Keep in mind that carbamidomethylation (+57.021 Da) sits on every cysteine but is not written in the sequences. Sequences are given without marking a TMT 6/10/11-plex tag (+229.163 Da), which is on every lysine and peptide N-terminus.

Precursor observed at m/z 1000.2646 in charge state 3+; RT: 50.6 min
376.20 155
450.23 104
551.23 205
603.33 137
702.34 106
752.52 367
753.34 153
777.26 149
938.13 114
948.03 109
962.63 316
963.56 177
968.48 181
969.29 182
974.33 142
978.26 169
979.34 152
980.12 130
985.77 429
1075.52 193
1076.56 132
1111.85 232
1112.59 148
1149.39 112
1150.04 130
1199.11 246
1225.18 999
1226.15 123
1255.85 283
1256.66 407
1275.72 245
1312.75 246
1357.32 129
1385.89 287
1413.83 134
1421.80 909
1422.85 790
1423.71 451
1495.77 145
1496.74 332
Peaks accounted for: 376.20 is y(1), 450.23 is b(2), 551.23 is b(3), 603.33 is y(3), 702.34 is y(4), 752.52 is b(12)++, 777.26 is b(5), 962.63 is b(16)++, 1075.52 is y(7), 1076.56 is y(7) isotope, 1111.85 is y(18)++, 1149.39 is b(19)++, 1199.11 is b(20)++, 1225.18 is y(20)++, 1255.85 is b(21)++, 1275.72 is y(21)++, 1312.75 is b(22)++, 1495.77 is y(11)
Match: GYTPEGTVLTVRPPLLPYIVNIK (probable, 90%)
Mods: only the fixed ones; Calculated mass: 2997.7673 Da; Precursor mass error: +1.6 ppm; Bonds covered: 9 of 22; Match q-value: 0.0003

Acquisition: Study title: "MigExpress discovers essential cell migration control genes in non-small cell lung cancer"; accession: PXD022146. The material is from Homo sapiens. Proteomes of 54 non-small cell lung cancer cell lines, classed by measured migration speed, were profiled to find genes whose expression differs between fast- and slow-migrating cells. Cell lines were multiplexed with TMT10plex together with a pooled reference, and each plex was fractionated before LC-MS. Recorded for this sample: material: cultured cells (cell lysate); medium: RPMI with 10% FBS. Cleavage enzyme: trypsin. MS2 spectra: CID, acquired on Orbitrap Fusion Lumos. Low-resolution MS/MS; allow 0.5 m/z on fragment masses.